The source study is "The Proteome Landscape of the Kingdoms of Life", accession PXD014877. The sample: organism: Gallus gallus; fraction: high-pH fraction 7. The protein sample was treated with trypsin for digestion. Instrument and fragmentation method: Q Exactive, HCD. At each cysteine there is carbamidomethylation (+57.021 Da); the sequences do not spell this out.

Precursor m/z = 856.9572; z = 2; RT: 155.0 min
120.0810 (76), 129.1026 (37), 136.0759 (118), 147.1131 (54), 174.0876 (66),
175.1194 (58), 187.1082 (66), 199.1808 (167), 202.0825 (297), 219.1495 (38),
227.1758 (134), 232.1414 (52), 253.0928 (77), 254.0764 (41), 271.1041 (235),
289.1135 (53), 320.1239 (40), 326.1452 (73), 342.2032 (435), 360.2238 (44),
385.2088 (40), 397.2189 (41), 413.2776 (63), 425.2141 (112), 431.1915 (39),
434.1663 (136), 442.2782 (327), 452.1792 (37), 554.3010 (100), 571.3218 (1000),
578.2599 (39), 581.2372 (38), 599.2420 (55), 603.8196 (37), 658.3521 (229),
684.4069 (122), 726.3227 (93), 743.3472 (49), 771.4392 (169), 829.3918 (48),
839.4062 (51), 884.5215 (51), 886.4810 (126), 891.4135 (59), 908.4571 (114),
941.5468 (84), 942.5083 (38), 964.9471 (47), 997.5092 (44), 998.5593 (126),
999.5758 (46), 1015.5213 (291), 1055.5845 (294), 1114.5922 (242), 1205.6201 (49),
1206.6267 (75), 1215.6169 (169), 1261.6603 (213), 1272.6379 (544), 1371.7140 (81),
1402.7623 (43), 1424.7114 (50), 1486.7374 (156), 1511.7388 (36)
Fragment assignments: [(175.12, "y1"), (232.14, "y2"), (442.28, "y4"), (571.32, "y5"), (658.35, "y6"), (771.44, "y7"), (884.52, "y8"), (941.55, "y9"), (998.56, "y10"), (1055.58, "y11"), (1215.62, "y12"), (1272.64, "y13"), (1371.71, "y14"), (1486.74, "y15"), (227.18, "b2"), (342.20, "b3"), (829.39, "b9"), (199.18, "a2"), (385.21, "LDVG internal")]
First choice: ILDVGCGGGLLSEPLGR
Reliability: 99%
Modified residues: only the fixed ones; Theoretical neutral mass: 1711.8927 Da; Precursor mass error: +4.2 ppm; Share of listed intensity explained: 52%; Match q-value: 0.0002